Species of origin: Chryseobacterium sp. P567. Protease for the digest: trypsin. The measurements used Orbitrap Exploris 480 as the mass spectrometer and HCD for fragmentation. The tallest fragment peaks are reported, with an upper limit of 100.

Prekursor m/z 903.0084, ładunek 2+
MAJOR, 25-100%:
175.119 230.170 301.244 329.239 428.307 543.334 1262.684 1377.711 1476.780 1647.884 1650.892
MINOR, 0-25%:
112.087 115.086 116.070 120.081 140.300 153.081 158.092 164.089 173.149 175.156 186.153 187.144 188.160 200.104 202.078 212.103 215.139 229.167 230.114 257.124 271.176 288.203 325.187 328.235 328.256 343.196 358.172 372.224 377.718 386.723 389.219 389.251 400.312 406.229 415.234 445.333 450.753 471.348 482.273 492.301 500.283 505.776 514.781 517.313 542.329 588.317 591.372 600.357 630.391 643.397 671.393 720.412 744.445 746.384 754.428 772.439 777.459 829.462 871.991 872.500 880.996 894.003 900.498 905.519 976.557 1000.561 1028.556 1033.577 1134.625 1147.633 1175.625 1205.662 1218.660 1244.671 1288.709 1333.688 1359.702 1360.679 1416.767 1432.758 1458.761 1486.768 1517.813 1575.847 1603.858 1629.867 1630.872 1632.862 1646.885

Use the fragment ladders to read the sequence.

Precursor m/z 903.0084, charge 2+, neutral mass 1804.002 Da.

y ladder, starting at 19.018 for water plus a proton, read from the C-terminus:
y1 175.119: +156.101 = R
y2 288.203: +113.084 = L/I
y3 389.251: +101.048 = T
y4 517.313: +128.062 = Q
y5 630.391: +113.078 = L/I
y6 777.459: +147.068 = F
y7 905.519: +128.060 = Q
y8 976.557: +71.038 = A
y9 1033.577: +57.020 = G
y10 1134.625: +101.048 = T
y11 1205.662: +71.037 = A
y12 1262.684: +57.022 = G
y13 1377.711: +115.027 = D
y14 1476.780: +99.069 = V
Remainder from the last y ion to MH+: 328.23 = V with the terminal +229.16

b ladder (N-terminus first), start = proton (1.007):
b1 329.239: +328.232 = V with the terminal +229.16
b2 428.307: +99.068 = V
b3 543.334: +115.027 = D
b4 600.357: +57.023 = G
b5 671.393: +71.036 = A
b6 772.439: +101.046 = T
b7 829.462: +57.023 = G
b8 900.498: +71.036 = A
b9 1028.556: +128.058 = Q
b10 1175.625: +147.069 = F
b11 1288.709: +113.084 = L/I
b12 1416.767: +128.058 = Q
b13 1517.813: +101.046 = T
From the last b ion to the whole peptide (MH+ - H2O): 269.19 = possibly L/I + R

Answer: the peptide is [TMT6plex]-VVDGATGAQFLQTLR, with calculated mass 1804.005 Da. Caveat: nothing in these steps tells L from I.

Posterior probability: 99%
Fragment annotation: y1 at 175.119, y2 at 288.203, y3 at 389.251, y4 at 517.313, y5 at 630.391, y6 at 777.459, y7 at 905.519, y8 at 976.557, y9 at 1033.577, y10 at 1134.625, y11 at 1205.662, y12 at 1262.684, y13 at 1377.711, y14 at 1476.780, b1 at 329.239, b2 at 428.307, b3 at 543.334, b4 at 600.357, b5 at 671.393, b6 at 772.439, b7 at 829.462, b8 at 900.498, b9 at 1028.556, b10 at 1175.625, b11 at 1288.709, b12 at 1416.767, b13 at 1517.813, y1-17 at 158.092, y2-17 at 271.176, y3-17 at 372.224, y4-17 at 500.283, y12-18 at 1244.671, y13-18 at 1359.702, y13-17 at 1360.679, y14-18 at 1458.761, b6-18 at 754.428, a1 at 301.244, a2 at 400.312, a5 at 643.397, a6 at 744.445, a8 at 872.500, a9 at 1000.561, a10 at 1147.633, prec-18(2+) at 894.003, int. TL-28 at 187.144, int. AQ at 200.104, int. QT-18 at 212.103, int. TL at 215.139, int. QT at 230.114, int. GAQ at 257.124, int. LQT-18 at 325.187, int. LQT at 343.196, int. TGAQ at 358.172, int. QFL at 389.219, imm. R-17 at 112.087, imm. F at 120.081, tag ion at 230.170